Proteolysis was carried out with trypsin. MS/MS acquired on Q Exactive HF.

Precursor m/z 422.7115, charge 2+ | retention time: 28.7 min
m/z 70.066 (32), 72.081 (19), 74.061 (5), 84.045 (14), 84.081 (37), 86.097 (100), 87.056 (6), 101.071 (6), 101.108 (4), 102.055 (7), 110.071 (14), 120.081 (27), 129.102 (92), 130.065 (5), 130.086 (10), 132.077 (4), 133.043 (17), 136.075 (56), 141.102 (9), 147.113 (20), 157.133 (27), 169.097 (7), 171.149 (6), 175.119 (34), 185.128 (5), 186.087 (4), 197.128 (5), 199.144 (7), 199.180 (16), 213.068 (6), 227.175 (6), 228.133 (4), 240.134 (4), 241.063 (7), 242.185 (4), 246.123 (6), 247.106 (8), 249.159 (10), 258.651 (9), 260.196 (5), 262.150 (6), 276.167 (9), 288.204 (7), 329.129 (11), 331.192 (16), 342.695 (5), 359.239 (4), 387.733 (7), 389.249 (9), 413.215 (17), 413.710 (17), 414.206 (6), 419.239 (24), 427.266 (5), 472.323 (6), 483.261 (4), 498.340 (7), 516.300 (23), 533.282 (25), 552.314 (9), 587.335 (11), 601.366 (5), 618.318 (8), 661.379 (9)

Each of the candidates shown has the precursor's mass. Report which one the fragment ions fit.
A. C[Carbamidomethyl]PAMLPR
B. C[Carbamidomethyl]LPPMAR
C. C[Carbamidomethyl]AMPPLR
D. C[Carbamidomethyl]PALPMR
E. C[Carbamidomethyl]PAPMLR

Answer: E, C[Carbamidomethyl]PAPMLR. Number of matched b and y ions: 6 for A, 2 for B, 3 for C, 6 for D and 8 for E.

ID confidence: secure
Fragment annotation:
70.066: Imm-P
86.097: Imm-L/I
133.043: a1
175.119: y1
258.651: y4^2+
288.204: y2
329.129: b3
342.695: y6^2+
413.710: p-18^2+
414.206: p-17^2+
419.239: y3
516.300: y4
587.335: y5